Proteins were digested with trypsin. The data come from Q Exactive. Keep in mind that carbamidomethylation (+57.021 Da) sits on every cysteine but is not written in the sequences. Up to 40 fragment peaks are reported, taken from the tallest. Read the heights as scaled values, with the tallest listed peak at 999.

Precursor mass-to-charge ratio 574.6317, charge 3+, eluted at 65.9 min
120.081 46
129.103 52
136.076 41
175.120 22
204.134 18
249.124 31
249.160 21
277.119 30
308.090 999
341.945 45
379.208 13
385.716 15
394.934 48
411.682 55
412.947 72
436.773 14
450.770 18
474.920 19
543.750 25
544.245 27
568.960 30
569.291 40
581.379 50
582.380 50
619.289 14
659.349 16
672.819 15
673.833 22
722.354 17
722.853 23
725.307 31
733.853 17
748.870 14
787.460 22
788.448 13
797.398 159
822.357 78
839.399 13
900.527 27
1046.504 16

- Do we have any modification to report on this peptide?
  Modifications to report: none.

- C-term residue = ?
  It is arginine (R).

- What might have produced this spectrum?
  KPYRLEIPGCEGFR
Certainty: almost certain, 99%

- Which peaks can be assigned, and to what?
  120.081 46 immonium F
129.103 52 none
136.076 41 immonium Y
175.120 22 y1
204.134 18 none
249.124 31 none
249.160 21 none
277.119 30 none
308.090 999 none
341.945 45 none
379.208 13 y3
385.716 15 b6-NH3²⁺
394.934 48 none
411.682 55 y7²⁺
412.947 72 none
436.773 14 none
450.770 18 b7²⁺
474.920 19 none
543.750 25 none
544.245 27 none
568.960 30 prec-NH3³⁺
569.291 40 prec-NH3³⁺+i
581.379 50 none
582.380 50 none
619.289 14 none
659.349 16 int. PYRLE
672.819 15 none
673.833 22 none
722.354 17 none
722.853 23 none
725.307 31 y6
733.853 17 none
748.870 14 y12²⁺
787.460 22 none
788.448 13 none
797.398 159 y13²⁺
822.357 78 y7
839.399 13 none
900.527 27 b7
1046.504 16 none

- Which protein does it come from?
  Putative lysosomal acid phosphatase (A0A4D5S8C1, Ixodes scapularis), residues 391 to 404; it is shared, with other genes numbering 2.

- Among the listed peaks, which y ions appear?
  y1, y3, y6, y7, y12 and y13.

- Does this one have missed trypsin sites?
  The sequence shows 1: after R4.